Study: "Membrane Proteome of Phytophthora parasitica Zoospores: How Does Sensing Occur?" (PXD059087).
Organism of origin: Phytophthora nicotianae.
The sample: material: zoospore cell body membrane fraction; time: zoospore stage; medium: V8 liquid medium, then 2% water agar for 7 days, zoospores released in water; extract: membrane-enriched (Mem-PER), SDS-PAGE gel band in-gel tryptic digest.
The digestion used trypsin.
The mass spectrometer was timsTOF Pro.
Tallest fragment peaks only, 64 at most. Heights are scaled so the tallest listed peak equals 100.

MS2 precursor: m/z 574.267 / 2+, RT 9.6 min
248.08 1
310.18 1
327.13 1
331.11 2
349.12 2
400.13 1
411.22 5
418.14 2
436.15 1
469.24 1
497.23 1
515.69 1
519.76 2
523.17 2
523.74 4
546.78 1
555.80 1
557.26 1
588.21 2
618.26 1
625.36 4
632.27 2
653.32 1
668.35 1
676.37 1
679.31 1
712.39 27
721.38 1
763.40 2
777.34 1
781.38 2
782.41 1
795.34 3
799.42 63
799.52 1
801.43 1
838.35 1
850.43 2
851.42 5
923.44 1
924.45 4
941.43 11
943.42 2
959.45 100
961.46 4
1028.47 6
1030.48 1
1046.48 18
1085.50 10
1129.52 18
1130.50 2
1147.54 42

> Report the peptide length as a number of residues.
The peptide is 10 residues long.

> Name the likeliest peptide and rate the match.
TSC(cam)SSTLTYK [almost certain]

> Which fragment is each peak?
m/z 310.18: y2
m/z 331.11: b3-H2O
m/z 349.12: b3
m/z 411.22: y3
m/z 418.14: b4-H2O
m/z 436.15: b4
m/z 523.17: b5
m/z 523.74: y9^2+
m/z 625.36: y5
m/z 712.39: y6
m/z 799.42: y7
m/z 838.35: b8
m/z 941.43: y8-H2O
m/z 959.45: y8
m/z 1028.47: y9-H2O
m/z 1046.48: y9

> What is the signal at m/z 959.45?
m/z 959.45, ion y8, the last 8 residues (CSSTLTYK), charge 1+.

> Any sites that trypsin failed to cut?
No site was missed.